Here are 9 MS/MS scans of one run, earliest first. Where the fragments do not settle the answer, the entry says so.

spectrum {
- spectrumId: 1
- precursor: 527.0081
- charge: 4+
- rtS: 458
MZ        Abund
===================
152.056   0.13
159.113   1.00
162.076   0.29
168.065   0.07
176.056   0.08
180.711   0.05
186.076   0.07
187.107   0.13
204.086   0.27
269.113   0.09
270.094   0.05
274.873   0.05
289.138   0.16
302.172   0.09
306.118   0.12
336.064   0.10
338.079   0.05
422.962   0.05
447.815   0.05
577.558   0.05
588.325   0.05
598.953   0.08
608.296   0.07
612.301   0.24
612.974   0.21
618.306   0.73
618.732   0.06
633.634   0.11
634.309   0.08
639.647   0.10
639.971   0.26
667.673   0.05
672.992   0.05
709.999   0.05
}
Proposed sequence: unidentified

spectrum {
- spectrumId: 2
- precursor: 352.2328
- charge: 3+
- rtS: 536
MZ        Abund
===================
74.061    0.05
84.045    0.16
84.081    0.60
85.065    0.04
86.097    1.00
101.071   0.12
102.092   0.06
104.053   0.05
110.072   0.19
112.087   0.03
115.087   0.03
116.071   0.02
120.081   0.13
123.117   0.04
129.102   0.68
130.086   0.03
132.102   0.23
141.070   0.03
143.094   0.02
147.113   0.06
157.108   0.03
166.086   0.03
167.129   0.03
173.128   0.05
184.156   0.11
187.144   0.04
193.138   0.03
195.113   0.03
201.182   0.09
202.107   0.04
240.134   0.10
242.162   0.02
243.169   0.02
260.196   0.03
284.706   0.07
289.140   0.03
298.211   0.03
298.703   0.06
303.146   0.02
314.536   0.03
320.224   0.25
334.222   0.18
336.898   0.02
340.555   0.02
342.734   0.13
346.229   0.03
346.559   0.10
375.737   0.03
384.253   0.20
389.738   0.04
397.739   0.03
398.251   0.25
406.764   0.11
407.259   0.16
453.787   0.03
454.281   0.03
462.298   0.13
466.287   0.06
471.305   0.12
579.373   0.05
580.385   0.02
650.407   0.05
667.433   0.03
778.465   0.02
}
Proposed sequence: RRLGLAQKL (0.99)
Chemical formula: C46H87N17O11 | Bond coverage: 6 of 8
Explained peaks:
| m/z | ion |
|---|---|
| 86.097 | Imm-L/I |
| 84.081 | Imm-K-17 |
| 398.251 | b7^2 |
| 132.102 | y1 |
| 334.222 | b6^2 |
| 84.045 | Imm-Q-17 |
| 462.298 | b8^2 |
| 101.071 | Imm-Q |
| 346.559 | prec-17^3 |
| 298.703 | b5^2 |
| 466.287 | b4-17 |
| 650.407 | b6-17 |
| 579.373 | b5-17 |
| 389.738 | b7-17^2 |
| 260.196 | y2 |
| 667.433 | b6 |
| 453.787 | b8-17^2 |
| 157.108 | b2^2 |
| 346.229 | prec-18^3 |
| 112.087 | Imm-R-17 |
| 243.169 | y2-17 |
| 242.162 | b4^2 |
| 778.465 | b7-17 |

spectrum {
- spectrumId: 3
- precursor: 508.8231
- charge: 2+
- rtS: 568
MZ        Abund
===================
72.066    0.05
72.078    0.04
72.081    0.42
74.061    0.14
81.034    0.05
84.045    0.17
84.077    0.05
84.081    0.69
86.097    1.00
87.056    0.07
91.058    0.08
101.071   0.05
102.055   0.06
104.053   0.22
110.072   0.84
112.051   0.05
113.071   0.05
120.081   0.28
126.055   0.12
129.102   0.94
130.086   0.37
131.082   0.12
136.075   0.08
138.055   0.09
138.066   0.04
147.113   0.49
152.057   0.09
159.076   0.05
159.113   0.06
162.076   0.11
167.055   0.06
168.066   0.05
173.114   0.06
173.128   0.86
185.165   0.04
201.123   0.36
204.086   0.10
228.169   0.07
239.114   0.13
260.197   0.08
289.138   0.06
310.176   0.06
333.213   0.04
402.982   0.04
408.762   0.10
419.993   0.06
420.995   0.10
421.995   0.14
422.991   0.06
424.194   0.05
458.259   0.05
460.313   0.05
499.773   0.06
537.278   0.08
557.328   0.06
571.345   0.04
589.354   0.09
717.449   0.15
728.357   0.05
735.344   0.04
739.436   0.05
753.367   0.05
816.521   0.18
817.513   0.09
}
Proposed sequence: TVKDLLTVK (0.65)
Explained peaks:
| m/z | ion |
|---|---|
| 86.097 | Imm-L/I |
| 129.102 | y1-18 |
| 173.128 | a2 |
| 84.081 | Imm-K-17 |
| 147.113 | y1 |
| 72.081 | Imm-V |
| 130.086 | y1-17 |
| 201.123 | b2 |
| 816.521 | y7 |
| 74.061 | a1 |
| 408.762 | y7^2 |
| 228.169 | y2-18 |
| 557.328 | b5 |
| 460.313 | y4 |

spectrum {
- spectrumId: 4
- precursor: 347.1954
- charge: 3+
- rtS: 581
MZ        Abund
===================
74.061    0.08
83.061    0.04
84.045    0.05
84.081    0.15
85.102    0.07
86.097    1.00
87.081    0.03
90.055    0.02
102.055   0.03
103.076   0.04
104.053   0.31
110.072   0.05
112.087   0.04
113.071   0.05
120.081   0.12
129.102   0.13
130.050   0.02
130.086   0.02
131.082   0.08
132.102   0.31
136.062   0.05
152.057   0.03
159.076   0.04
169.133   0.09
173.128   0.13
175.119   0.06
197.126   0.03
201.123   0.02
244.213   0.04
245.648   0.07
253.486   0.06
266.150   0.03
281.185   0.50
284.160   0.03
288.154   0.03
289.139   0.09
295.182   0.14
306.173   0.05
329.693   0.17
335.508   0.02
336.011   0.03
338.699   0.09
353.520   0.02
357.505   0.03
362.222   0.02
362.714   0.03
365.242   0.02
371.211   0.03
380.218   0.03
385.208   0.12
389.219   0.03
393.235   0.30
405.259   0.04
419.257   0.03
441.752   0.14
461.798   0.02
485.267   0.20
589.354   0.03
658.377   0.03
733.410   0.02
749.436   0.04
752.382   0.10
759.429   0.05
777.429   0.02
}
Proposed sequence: RVHPVSTMI (0.99)
Chemical formula: C45H78N14O12S | Bond coverage: 6 of 8 | Protein match: L-lactate dehydrogenase A chain (LDHA, P00338) | Protein positions: 269-277
Explained peaks:
| m/z | ion |
|---|---|
| 86.097 | Imm-L/I |
| 132.102 | y1 |
| 104.053 | Imm-M |
| 393.235 | b3 |
| 329.693 | b6-18^2 |
| 295.182 | b5^2 |
| 385.208 | internal PVST |
| 120.081 | b2-17^2 |
| 169.133 | internal PV-28 |
| 338.699 | b6^2 |
| 74.061 | Imm-T |
| 245.648 | b4^2 |
| 759.429 | b7-18 |
| 110.072 | Imm-H |
| 112.087 | Imm-R-17 |
| 749.436 | a7 |
| 658.377 | b6-18 |
| 380.218 | b7-18^2 |
| 197.126 | internal PV |
| 266.150 | internal PVS-18 |
| 288.154 | internal VST |
| 589.354 | b5 |
| 284.160 | internal PVS |
| 389.219 | b7^2 |
| 365.242 | a3 |
| 777.429 | b7 |

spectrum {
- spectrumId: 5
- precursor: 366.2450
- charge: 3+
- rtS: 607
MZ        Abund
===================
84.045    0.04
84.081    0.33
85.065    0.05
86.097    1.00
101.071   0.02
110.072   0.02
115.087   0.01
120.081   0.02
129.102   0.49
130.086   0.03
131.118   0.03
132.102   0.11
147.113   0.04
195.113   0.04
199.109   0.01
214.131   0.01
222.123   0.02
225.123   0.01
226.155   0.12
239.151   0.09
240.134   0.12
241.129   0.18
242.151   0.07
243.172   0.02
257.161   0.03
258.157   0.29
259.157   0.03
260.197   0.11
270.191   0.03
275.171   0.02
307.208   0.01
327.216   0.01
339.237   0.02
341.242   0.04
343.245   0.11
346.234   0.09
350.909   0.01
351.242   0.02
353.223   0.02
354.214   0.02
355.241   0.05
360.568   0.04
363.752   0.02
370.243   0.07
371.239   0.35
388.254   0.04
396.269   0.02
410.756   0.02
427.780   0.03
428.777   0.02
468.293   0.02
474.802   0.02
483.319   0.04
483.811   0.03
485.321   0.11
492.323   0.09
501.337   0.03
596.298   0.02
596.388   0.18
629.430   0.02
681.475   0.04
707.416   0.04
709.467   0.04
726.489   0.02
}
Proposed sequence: TRIPKIQKL (0.90)
Chemical formula: C50H93N15O12 | Bond coverage: 7 of 8
Explained peaks:
| m/z | ion |
|---|---|
| 86.097 | Imm-L/I |
| 371.239 | b3 |
| 84.081 | Imm-K-17 |
| 258.157 | b2 |
| 241.129 | b2-17 |
| 596.388 | b5 |
| 226.155 | internal PK |
| 260.197 | y2 |
| 343.245 | a3 |
| 132.102 | y1 |
| 346.234 | b6-18^2 |
| 370.243 | y3-18 |
| 242.151 | internal IQ |
| 355.241 | b6^2 |
| 388.254 | y3 |
| 709.467 | b6 |
| 483.319 | b8^2 |
| 681.475 | a6 |
| 84.045 | Imm-Q-17 |
| 360.568 | prec-17^3 |
| 501.337 | y4 |
| 257.161 | internal QK |
| 270.191 | internal RI |
| 363.752 | y6^2 |
| 629.430 | y5 |
| 339.237 | internal IPK |
| 354.214 | b3-17 |
| 353.223 | b3-18 |
| 474.802 | b8-17^2 |
| 243.172 | y2-17 |
| 468.293 | b4 |
| 101.071 | Imm-Q |
| 726.489 | y6 |
| 410.756 | b7-17^2 |

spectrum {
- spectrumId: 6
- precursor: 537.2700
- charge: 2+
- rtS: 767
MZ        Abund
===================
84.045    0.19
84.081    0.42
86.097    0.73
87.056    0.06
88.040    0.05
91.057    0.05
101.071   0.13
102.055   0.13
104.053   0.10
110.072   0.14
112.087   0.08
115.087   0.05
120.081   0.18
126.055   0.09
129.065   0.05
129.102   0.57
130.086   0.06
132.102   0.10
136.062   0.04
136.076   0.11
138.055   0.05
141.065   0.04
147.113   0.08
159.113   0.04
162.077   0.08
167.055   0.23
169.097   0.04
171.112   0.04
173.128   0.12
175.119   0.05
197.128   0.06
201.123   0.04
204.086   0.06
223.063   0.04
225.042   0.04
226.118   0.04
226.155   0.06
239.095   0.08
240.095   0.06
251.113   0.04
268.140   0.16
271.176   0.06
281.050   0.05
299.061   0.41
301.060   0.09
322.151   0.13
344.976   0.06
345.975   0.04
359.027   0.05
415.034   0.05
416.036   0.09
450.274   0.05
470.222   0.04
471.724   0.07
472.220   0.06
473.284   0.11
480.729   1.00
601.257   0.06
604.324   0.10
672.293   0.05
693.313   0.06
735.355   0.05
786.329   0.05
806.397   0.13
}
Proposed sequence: (pyro)-QRAMMANRL (0.99)
Chemical formula: C43H76N16O12S2 | Bond coverage: 7 of 8 | Protein match: Fatty acid synthase (FASN, P49327) | Protein positions: 136-144
Explained peaks:
| m/z | ion |
|---|---|
| 86.097 | Imm-L/I |
| 84.045 | a1 |
| 268.140 | b2 |
| 806.397 | y7 |
| 101.071 | Imm-Q |
| 322.151 | b3-17 |
| 473.284 | y4 |
| 104.053 | Imm-M |
| 132.102 | y1 |
| 604.324 | y5 |
| 112.087 | Imm-R-17 |
| 471.724 | b8^2 |
| 87.056 | Imm-N |
| 271.176 | y2-17 |
| 601.257 | b5 |
| 735.355 | y6 |
| 786.329 | b7 |
| 672.293 | b6 |
| 251.113 | b2-17 |
| 470.222 | b4 |

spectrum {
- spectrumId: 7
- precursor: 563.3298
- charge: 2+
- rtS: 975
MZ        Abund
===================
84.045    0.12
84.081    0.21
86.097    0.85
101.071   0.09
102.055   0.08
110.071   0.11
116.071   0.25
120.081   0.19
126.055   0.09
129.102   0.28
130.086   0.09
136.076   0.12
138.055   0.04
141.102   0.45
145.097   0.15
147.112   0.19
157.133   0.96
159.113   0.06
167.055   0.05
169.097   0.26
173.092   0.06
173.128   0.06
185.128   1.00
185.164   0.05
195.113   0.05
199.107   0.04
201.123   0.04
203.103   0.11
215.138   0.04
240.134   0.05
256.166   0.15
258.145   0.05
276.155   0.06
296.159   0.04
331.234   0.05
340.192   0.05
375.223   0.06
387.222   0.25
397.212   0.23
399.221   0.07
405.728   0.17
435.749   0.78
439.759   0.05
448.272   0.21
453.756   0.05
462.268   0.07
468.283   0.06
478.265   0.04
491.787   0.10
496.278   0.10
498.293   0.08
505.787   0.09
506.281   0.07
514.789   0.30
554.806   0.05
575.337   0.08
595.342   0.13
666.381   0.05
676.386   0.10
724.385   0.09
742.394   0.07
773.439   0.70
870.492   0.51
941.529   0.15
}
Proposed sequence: AIAPPTSLVEK (0.99)
Chemical formula: C51H88N12O16 | Bond coverage: 8 of 10 | Protein match: Splicing factor 45 (RBM17, Q96I25) | Protein positions: 174-184
Explained peaks:
| m/z | ion |
|---|---|
| 185.128 | b2 |
| 157.133 | a2 |
| 86.097 | Imm-L/I |
| 435.749 | y8^2 |
| 773.439 | y7 |
| 870.492 | y8 |
| 141.102 | internal AP-28 |
| 129.102 | y1-18 |
| 169.097 | internal AP |
| 387.222 | y7^2 |
| 84.081 | Imm-K-17 |
| 147.112 | y1 |
| 256.166 | b3 |
| 941.529 | y9 |
| 595.342 | internal PPTSLV |
| 84.045 | Imm-E-18 |
| 676.386 | y6 |
| 496.278 | internal PPTSL |
| 130.086 | y1-17 |
| 498.293 | internal PTSLV |
| 102.055 | Imm-E |
| 575.337 | y5 |
| 399.221 | internal PTSL |
| 375.223 | y3 |
| 276.155 | y2 |
| 173.128 | internal SL-28 |
| 258.145 | y2-18 |
| 195.113 | internal PP |
| 296.159 | internal PPT |
| 199.107 | internal PT |
| 201.123 | internal SL |

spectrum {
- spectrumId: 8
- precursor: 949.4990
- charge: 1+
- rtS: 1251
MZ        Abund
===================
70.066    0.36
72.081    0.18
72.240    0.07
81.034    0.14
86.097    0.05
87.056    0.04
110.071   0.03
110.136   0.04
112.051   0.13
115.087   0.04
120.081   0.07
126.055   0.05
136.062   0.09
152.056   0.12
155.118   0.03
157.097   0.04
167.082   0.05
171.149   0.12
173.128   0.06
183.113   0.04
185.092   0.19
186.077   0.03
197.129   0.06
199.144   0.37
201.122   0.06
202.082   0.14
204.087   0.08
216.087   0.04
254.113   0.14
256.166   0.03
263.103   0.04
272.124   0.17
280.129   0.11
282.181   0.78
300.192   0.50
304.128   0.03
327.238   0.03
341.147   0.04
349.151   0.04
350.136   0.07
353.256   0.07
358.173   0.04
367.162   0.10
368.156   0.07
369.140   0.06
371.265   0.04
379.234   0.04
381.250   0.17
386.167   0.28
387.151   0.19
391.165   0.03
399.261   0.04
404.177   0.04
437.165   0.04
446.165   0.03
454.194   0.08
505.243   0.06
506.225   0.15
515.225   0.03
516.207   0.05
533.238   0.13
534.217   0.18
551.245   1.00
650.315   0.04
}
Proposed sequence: VVTVPSSNF (0.99)
Chemical formula: C43H68N10O14 | Bond coverage: 6 of 8 | Protein match: Immunoglobulin heavy constant gamma 2 (IGHG2, P01859) | Protein positions: 68-76
Explained peaks:
| m/z | ion |
|---|---|
| 551.245 | y5 |
| 300.192 | b3 |
| 199.144 | b2 |
| 70.066 | Imm-P |
| 386.167 | internal PSSN |
| 185.092 | internal PS |
| 72.081 | Imm-V |
| 534.217 | y5-17 |
| 272.124 | internal PSS |
| 381.250 | b4-18 |
| 202.082 | internal SN |
| 254.113 | internal PSS-18 |
| 533.238 | y5-18 |
| 171.149 | a2 |
| 280.129 | y2 |
| 367.162 | y3 |
| 454.194 | y4 |
| 120.081 | Imm-F |
| 173.128 | internal VT-28 |
| 197.129 | internal VP |
| 201.122 | internal VT |
| 167.082 | internal PS-18 |
| 349.151 | y3-18 |
| 157.097 | internal PS-28 |
| 437.165 | y4-17 |
| 399.261 | b4 |
| 371.265 | a4 |
| 87.056 | Imm-N |
| 183.113 | internal VT-18 |
| 650.315 | y6 |

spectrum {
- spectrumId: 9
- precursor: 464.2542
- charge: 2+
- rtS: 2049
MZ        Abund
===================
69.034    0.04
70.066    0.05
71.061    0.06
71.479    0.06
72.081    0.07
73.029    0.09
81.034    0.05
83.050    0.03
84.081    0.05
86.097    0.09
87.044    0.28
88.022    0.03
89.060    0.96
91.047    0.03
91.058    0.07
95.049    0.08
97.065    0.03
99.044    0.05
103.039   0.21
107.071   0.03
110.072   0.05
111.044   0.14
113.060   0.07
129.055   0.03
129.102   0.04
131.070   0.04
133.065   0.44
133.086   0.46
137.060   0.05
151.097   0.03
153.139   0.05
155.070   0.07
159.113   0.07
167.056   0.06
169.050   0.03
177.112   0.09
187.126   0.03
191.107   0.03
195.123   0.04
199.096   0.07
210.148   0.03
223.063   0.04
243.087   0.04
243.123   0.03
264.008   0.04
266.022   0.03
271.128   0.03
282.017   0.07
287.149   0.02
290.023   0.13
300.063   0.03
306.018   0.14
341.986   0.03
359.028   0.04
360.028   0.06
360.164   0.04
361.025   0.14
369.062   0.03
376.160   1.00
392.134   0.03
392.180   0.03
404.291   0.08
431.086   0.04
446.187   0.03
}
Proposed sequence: no peptide assigned

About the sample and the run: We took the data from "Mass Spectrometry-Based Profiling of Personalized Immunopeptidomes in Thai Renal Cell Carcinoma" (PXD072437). The sample was obtained from Homo sapiens. Conditions of this sample: material: kidney tumour tissue; clinical group: renal cell carcinoma; extract: HLA class I immunopeptides (W6/32 immunoprecipitation); fraction: 2. Protease: none. Tandem mass spectra were obtained on Q Exactive HF.